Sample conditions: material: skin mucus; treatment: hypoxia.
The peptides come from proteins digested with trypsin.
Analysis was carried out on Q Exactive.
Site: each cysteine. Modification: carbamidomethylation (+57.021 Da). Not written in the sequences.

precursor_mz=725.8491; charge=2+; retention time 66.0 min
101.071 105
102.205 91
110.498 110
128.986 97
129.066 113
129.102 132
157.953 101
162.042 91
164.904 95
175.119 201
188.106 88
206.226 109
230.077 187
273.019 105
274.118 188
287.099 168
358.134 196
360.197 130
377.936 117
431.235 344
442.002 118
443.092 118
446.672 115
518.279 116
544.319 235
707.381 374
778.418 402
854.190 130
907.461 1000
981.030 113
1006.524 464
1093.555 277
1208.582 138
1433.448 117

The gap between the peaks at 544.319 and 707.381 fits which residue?
With a residue mass of 163.063, tyrosine (Y) matches the gap of 163.062.

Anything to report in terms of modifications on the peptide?
No modification to report.

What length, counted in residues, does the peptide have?
The peptide is 14 residues long.

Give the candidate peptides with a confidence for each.
AGNDSVEAYIAGQR
Est. probability: 0.99
Other possibilities: none close

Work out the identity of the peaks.
  101.071 a2+
  129.066 b2+
  175.119 y1+
  230.077 internal-ND
  287.099 internal-GND
  358.134 b4+
  360.197 y3+
  431.235 y4+
  544.319 y5+
  707.381 y6+
  778.418 y7+
  907.461 y8+
  1006.524 y9+
  1093.555 y10+
  1208.582 y11+